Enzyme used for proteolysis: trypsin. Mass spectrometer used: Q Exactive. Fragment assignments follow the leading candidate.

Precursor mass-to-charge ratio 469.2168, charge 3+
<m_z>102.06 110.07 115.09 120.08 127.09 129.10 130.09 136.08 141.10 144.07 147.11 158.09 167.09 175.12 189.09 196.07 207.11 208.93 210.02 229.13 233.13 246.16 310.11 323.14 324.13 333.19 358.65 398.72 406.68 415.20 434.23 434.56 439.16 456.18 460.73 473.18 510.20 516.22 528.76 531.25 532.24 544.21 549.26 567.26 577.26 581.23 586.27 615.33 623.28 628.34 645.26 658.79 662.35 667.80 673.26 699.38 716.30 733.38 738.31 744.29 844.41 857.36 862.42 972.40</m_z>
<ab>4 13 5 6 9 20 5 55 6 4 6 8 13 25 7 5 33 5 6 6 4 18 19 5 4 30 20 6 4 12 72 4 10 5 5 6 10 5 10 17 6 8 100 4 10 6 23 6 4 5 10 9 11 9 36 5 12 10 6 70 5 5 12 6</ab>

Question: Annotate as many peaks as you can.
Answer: 175.12 = y1 +R, 246.16 = y2 +A, 333.19 = y3 +S, 434.23 = y4 +T, 549.26 = y5 +D, 662.35 = y6 +I, 733.38 = y7 +A, 862.42 = y8 +E, 528.76 = y9 2+ +H[Carbamidomethyl], 586.27 = y10 2+ +D, 667.80 = y11 2+ +Y, 544.21 = b4, 673.26 = b5 +E, 744.29 = b6 +A, 972.40 = b8 +ID, 158.09 = y1-NH3, 229.13 = y2-NH3, 531.25 = y5-H2O, 532.24 = y5-NH3, 844.41 = y8-H2O, 577.26 = y10-H2O 2+, 658.79 = y11-H2O 2+, 207.11 = a2, 516.22 = a4, 645.26 = a5, 716.30 = a6, 189.09 = int. TS, 310.11 = int. DH[Carbamidomethyl], 324.13 = int. H[Carbamidomethyl]E, 439.16 = int. DH[Carbamidomethyl]E, 473.18 = int. YDH[Carbamidomethyl], 510.20 = int. DH[Carbamidomethyl]EA, 102.06 = immonium E, 110.07 = immonium H, 136.08 = immonium Y

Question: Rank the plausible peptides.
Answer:
1. AYDH[Carbamidomethyl]EAIDTSAR (highly likely)